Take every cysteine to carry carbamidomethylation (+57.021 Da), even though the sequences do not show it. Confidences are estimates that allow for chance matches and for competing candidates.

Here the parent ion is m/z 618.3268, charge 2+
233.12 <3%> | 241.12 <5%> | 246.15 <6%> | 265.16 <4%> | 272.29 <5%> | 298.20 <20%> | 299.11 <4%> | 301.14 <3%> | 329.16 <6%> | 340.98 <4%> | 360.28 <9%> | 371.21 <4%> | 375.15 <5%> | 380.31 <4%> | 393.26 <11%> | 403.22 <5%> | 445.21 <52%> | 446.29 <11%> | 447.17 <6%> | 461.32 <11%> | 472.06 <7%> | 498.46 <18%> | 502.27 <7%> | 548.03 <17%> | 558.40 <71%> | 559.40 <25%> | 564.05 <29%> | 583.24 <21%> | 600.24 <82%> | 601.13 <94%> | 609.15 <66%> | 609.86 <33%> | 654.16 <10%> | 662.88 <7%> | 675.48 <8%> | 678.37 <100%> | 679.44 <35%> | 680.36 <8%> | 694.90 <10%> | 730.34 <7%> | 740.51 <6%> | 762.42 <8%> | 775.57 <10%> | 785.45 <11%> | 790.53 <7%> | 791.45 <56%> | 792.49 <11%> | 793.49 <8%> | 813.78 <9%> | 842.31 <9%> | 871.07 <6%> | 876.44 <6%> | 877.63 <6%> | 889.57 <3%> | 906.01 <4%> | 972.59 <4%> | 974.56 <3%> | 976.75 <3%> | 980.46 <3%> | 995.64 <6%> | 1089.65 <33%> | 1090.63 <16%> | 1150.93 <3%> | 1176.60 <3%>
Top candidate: (fo)-LVGFIGCTNVK
Confidence: 0.90
Modifications: formylation on the N-terminus; Molecular formula: C55H90N14O16S; Calculated mass: 1234.6380 Da; Precursor mass error: +0.9 ppm; Matched intensity: 54%; Bonds covered: 9 of 10; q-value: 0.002; Measured neutral mass: 1234.639 Da; Residues whose order the peaks leave open: G6-C7
Assignments: 241.12 [b(2)], 246.15 [y(2)], 298.20 [b(3)], 360.28 [y(3)], 445.21 [b(4)], 446.29 [b(4)+i], 461.32 [y(4)], 498.46 [y(9)²⁺], 548.03 [y(10)²⁺], 558.40 [b(5)], 559.40 [b(5)+i], 609.15 [parent-H2O²⁺], 678.37 [y(6)], 679.44 [y(6)+i], 791.45 [y(7)], 792.49 [y(7)+i], 876.44 [b(8)], 972.59 [b(9)-H2O], 995.64 [y(9)], 1089.65 [b(10)], 1090.63 [b(10)+i]

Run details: Species: Populus tremula x Populus alba. Conditions of this sample: strain: INRA 717-1B4; material: leaf; extract: chitin bead affinity pull-down, SDS-PAGE gel slice in-gel tryptic digest. The proteins were cleaved with trypsin. Mass spectrometer used: LTQ Orbitrap Velos. Low-resolution MS/MS; allow 0.5 m/z on fragment masses.